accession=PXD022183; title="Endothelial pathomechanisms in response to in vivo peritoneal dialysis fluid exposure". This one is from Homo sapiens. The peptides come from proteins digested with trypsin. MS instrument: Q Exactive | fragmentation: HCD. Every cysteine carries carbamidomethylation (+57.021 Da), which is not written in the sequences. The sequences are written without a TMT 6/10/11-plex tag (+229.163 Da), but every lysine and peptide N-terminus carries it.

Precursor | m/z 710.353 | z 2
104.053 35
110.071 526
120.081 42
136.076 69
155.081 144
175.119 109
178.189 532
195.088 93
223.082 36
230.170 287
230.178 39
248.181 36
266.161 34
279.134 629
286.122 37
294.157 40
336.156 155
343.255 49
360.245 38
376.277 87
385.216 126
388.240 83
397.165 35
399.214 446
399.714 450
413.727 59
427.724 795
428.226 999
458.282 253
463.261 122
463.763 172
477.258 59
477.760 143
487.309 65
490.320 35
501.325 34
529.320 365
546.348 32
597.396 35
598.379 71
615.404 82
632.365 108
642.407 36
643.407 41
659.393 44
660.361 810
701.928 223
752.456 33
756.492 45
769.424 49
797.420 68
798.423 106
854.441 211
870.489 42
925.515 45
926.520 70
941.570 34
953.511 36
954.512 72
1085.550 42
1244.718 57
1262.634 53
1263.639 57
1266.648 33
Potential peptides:
1) IDAMHGVMGPY, probability 0.99
Bond coverage: 9 of 10 | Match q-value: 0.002 | Protein match: Phosphoglucomutase-like protein 5 (PGM5, Q15124) | Protein positions: 227-237 | Species: Homo sapiens | Precursor neutral mass: 1418.691 Da | Peptide ends: one end was not made by the enzyme | Residues whose order the peaks leave open: P10-Y11
Ions assigned: 104.053 -> immonium M, 110.071 -> immonium H, 136.076 -> immonium Y, 155.081 -> internal-GP, 195.088 -> internal-HG, 230.170 -> whole tag, 279.134 -> y(2), 286.122 -> internal-MGP, 294.157 -> internal-HGV, 336.156 -> y(3), 343.255 -> b(1), 397.165 -> internal-AMHG, 399.214 -> b(5)++, 399.714 -> b(5)++ 13C, 427.724 -> b(6)++, 458.282 -> b(2), 477.258 -> b(7)++, 501.325 -> a(3), 529.320 -> b(3), 632.365 -> a(4), 660.361 -> b(4), 769.424 -> a(5), 797.420 -> b(5), 854.441 -> b(6), 925.515 -> a(7), 953.511 -> b(7)